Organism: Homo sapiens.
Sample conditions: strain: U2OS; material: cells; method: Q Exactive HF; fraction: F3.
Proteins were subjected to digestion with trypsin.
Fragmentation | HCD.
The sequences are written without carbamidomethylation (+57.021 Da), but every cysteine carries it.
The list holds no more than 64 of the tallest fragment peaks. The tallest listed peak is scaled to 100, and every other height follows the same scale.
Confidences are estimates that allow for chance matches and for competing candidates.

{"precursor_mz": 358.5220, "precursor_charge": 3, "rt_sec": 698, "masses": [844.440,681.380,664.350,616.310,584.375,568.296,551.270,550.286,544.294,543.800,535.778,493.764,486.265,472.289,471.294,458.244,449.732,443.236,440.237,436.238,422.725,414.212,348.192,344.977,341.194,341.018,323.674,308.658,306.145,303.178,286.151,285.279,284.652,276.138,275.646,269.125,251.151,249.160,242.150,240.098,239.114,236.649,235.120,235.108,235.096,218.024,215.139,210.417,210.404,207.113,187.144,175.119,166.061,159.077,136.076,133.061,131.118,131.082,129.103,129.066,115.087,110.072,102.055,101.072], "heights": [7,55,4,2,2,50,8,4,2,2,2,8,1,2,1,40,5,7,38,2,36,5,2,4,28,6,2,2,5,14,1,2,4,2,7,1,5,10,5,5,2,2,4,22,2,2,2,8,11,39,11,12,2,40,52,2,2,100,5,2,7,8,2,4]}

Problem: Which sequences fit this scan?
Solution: SAAYLQHQR
Est. probability: 99%
Other possibilities: none close

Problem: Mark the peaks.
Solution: 101.07 Q immonium, 110.07 H immonium, 131.08 a2+, 136.08 Y immonium, 159.08 b2+, 175.12 y1+, 207.11 internal-AY-CO, 235.11 internal-AY, 242.15 internal-LQ, 276.14 y4-NH3++, 284.65 y4++, 286.15 y2-NH3+, 303.18 y2+, 306.15 internal-AAY, 341.19 y5++, 348.19 internal-AYL, 414.21 y6-NH3++, 422.73 y6++, 440.24 y3+, 449.73 y7-NH3++, 458.24 y7++, 493.76 y8++, 550.29 y4-H2O+, 551.27 y4-NH3+, 568.30 y4+, 616.31 b6-H2O+, 664.35 y5-NH3+, 681.38 y5+, 844.44 y6+

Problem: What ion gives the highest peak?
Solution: m/z 131.082 represents a2+, namely the first 2 residues (SA), charge 1+, minus CO.